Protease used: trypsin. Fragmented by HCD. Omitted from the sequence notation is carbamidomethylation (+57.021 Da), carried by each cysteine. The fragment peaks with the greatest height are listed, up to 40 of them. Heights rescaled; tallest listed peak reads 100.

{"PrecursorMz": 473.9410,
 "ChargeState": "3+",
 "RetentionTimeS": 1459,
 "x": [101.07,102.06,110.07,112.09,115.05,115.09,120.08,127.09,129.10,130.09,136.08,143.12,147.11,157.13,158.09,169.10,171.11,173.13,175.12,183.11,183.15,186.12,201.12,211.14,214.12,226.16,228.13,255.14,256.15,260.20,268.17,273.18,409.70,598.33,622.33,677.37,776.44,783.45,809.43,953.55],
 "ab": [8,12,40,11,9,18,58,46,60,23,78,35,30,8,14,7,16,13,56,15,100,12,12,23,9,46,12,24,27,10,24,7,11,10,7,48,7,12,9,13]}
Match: no confident match
Precursor neutral mass: 1418.801 Da